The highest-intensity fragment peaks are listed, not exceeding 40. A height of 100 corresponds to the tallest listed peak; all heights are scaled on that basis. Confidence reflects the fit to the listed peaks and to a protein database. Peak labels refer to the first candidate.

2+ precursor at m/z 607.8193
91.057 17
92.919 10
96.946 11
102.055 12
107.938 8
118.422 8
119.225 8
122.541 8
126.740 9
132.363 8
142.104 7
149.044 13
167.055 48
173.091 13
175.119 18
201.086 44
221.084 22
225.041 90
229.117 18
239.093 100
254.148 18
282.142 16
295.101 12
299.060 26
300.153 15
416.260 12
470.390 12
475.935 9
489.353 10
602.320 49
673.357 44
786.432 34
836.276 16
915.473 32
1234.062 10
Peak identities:
175.119,y1 +R
416.260,y4 +GIA
602.320,y6 +GE
673.357,y7 +A
786.432,y8 +L
915.473,y9 +E
201.086,b2 +EA
300.153,b3 +V
282.142,b3-18
102.055,a1
173.091,a2
Putative IDs:
  EAVELAGEGIAR	0.99
Mods: none
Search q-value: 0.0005
Source protein: Uncharacterized protein (NITMOv2_0744, A0A0K2G8B8)
Residues: 179-190
Protein's organism: Nitrospira moscoviensis
Measured neutral mass: 1213.624 Da

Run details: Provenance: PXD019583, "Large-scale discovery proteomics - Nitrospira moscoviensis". Organism: Nitrospira moscoviensis. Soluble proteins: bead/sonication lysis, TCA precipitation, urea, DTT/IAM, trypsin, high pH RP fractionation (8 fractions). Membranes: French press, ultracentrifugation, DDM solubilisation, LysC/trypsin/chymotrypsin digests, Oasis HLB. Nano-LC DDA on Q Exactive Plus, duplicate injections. Recorded for this sample: run type: fraction series; strain: M-1; genome: NZ_CP011801.1; material: cells; medium: NOB mineral salts medium with nitrite; setting: membrane bioreactor, steady state; extract: soluble protein fraction, high pH reversed-phase fractionated; fraction: high pH fraction 1. Cleavage enzyme: trypsin.